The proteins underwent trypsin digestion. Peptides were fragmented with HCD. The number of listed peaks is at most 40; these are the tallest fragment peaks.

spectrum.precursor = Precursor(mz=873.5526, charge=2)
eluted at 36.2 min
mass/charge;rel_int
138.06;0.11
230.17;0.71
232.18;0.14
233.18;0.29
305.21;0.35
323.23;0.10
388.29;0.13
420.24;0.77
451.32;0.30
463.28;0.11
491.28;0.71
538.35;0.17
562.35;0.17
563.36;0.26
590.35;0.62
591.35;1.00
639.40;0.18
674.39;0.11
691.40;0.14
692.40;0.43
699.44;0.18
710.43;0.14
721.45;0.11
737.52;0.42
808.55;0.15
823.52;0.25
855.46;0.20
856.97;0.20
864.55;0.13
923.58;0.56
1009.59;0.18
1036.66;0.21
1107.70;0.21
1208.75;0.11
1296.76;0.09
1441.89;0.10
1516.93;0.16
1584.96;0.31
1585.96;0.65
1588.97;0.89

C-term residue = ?
That is lysine (K).

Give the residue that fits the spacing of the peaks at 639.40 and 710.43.
A residue mass of 71.04, that of alanine (A), matches the observed gap of 71.03.

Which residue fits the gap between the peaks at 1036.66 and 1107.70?
Subtraction gives 71.04, which matches the residue mass of alanine (A) (71.04).

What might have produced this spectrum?
[TMTpro]-K[TMTpro]ADIATSK[TMTpro] (confidence 0.99)

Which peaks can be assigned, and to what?
451.32 y1
538.35 y2
639.40 y3
710.43 y4
823.52 y5
1009.59 y7
737.52 b1
808.55 b2
923.58 b3
1036.66 b4
1107.70 b5
1208.75 b6
864.55 p-H2O^2
305.21 whole tag

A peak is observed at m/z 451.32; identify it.
m/z 451.32 represents y1, namely the last residue (K), charge 1+.

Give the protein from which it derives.
Wings apart-like protein homolog (WAPL, Q7Z5K2, Homo sapiens), residues 401 to 408.